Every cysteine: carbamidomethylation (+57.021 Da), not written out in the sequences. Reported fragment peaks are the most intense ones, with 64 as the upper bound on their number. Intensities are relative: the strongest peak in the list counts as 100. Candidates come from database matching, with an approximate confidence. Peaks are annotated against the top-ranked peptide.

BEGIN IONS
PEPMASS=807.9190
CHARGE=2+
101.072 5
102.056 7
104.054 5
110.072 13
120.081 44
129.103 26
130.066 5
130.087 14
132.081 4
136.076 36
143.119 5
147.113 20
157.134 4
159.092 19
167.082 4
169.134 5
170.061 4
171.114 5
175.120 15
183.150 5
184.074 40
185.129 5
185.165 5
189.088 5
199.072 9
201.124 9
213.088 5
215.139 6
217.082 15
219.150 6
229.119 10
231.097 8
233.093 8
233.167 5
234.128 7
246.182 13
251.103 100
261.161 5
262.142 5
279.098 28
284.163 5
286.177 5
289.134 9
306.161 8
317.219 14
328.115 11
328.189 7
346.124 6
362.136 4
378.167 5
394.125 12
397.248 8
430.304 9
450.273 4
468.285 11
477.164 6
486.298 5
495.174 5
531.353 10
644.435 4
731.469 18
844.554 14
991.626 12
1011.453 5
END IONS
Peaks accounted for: a2 (251.103), imm(F) (120.081), imm(Y) (136.076), b2 (279.098), y1-H2O (129.103), y1 (147.113), y7 (731.469), int DT (217.082), y1-NH3 (130.087), y8 (844.554), y3 (317.219), y2 (246.182), y9 (991.626), b3 (394.125), int DTE-H2O (328.115), y5 (531.353), int DT-H2O (199.072), y4 (430.304), int LS (201.124), int TE (231.097), imm(E) (102.056), b4-H2O (477.164), int LT (215.139), int DTE (346.124), int AV (171.114), int FL (261.161), int LA (185.129), int TLA (286.177), int TE-H2O (213.088), int FL-CO (233.167), int TEF (378.167), int AV-CO (143.119), int DT-CO (189.088), b4 (495.174), y6 (644.435), int LA-CO (157.134)
Shortlist:
1. DYDTEFLSLTLAVK (secure)
Theoretical neutral mass: 1613.8189 Da
Precursor mass error: +2.8 ppm
Explained intensity: 69%
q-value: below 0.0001
Source protein: glutamate-5-semialdehyde dehydrogenase (pro-3, Q1K6U2)
Residues: 318-331
Protein's organism: Neurospora crassa
Neutral mass: 1613.823 Da

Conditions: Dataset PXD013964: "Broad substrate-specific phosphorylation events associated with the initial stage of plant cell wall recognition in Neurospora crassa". Sample origin: Neurospora crassa. Sample conditions: strain: FGSC 2489; genotype: wild type; medium: Vogel's salts, pre-grown on 2% sucrose; treatment: D-xylose; dose: 2 mM; time: 2 minute. Protein cleavage by trypsin. Instrument | Q Exactive.